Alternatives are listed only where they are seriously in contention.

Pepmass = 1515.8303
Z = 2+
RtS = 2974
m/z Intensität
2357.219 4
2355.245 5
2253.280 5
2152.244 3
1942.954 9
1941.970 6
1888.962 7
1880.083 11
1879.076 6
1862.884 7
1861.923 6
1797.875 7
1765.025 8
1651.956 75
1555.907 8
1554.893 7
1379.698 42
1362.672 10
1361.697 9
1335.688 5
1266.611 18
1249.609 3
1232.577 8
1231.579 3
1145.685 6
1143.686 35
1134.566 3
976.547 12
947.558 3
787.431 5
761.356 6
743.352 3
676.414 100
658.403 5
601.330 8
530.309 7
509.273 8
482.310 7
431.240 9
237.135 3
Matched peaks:
ion	m/z
y4	482.310
y6	676.414
y9	947.558
y11	1143.686
y16	1554.893
y17	1651.956
y18	1765.025
y19	1879.076
b11	1266.611
b12	1379.698
b23	2355.245
b7-18	761.356
b10-18	1134.566
b12-18	1361.697
b12-17	1362.672
internal HV	237.135
internal PPHV	431.240
internal PPSGAV	509.273
internal PPHVV	530.309
y16 13C	1555.907
y19 13C	1880.083
Proposed peptides:
1) TFSWASVTSK(cam)NLPPSGAVPVTGIPPHVVK	less likely, 35%
Precursor neutral mass: 3029.646 Da

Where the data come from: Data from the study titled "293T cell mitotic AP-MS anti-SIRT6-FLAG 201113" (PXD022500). Species sampled: Homo sapiens. Paclitaxel-arrested 293T cells lysed, anti-FLAG immunoprecipitation, SDS-PAGE, in-gel tryptic digestion; nano-LC C18 120 min gradient, Q Exactive HF-X DDA, ion trap CID MS/MS; Sequest HT/Proteome Discoverer and SAINT scoring. Conditions of this sample: strain: HEK293T; material: cells; treatment: paclitaxel (mitotic arrest); time: mitosis; medium: DMEM with 10% fetal bovine serum; extract: anti-FLAG immunoprecipitation, in-gel digest. Proteolysis: trypsin. Tandem mass spectra were obtained by HCD.